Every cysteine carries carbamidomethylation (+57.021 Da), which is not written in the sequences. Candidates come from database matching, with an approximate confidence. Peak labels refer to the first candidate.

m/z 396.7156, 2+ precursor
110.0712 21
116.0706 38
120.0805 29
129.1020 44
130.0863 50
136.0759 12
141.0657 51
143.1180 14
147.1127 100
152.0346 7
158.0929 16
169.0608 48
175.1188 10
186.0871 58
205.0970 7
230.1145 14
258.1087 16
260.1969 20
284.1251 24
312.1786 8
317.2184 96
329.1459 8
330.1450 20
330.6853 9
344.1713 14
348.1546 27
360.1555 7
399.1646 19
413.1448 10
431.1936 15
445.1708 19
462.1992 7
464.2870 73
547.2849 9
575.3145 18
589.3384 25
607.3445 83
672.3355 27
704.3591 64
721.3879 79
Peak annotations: 120.0805 [imm(F)], 129.1020 [y1-18], 130.0863 [y1-17], 147.1127 [y1], 158.0929 [a2], 169.0608 [b2-17], 186.0871 [b2], 205.0970 [int(FG)], 230.1145 [int(NE[+14.0157]-28)], 258.1087 [int(NE[+14.0157])], 260.1969 [y2], 317.2184 [y3], 329.1459 [b3], 330.1450 [int(E[+14.0157]FG-18)], 348.1546 [int(E[+14.0157]FG)], 462.1992 [int(NE[+14.0157]FG)], 464.2870 [y4], 589.3384 [y5-18], 607.3445 [y5], 704.3591 [y6-17], 721.3879 [y6]
Candidate: ANE[+14.0157]FGIK
Conf.: 0.90
Alternative assignments: -
Formula: C36H57N9O11
Theoretical neutral mass: 791.4178 Da
Error: -1.4 ppm
Backbone bonds with an ion: 6 of 6
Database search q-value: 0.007
Protein: Prohibitin-1 (PHB1, P40961)
Location: 160-166
Species: Saccharomyces cerevisiae
Order taken from the database: none

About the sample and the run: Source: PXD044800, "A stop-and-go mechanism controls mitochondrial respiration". The sample material stems from Saccharomyces cerevisiae. Sample conditions: material: mitochondria. Digested with trypsin. Instrument: Orbitrap Exploris 480.